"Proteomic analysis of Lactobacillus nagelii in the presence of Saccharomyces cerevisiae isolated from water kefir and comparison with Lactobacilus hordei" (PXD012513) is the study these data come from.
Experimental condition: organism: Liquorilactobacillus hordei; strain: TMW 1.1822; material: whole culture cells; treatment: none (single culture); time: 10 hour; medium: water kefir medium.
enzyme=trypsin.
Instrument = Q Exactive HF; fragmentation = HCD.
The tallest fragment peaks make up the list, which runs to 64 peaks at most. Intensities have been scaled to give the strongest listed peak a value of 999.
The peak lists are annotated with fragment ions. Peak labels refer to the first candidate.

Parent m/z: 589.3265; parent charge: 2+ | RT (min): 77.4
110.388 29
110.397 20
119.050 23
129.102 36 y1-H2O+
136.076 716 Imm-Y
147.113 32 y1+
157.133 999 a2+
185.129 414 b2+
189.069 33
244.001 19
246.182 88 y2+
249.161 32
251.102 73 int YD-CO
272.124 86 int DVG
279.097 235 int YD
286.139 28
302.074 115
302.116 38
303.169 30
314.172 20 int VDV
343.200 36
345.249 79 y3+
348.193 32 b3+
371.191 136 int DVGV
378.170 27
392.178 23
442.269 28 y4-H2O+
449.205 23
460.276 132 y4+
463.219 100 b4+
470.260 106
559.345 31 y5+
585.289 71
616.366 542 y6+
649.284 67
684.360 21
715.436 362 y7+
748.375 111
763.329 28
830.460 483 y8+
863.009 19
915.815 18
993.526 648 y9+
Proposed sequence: ALYDVGVDVVK, 0.99
PTMs: none | Theoretical neutral mass: 1176.6390 Da | Share of listed intensity explained: 85% | Bonds covered: 9 of 10 | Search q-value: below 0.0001 | From protein: Inosine-5'-monophosphate dehydrogenase (guaB, A0A3Q8CZ81) | Observed mass: 1176.638 Da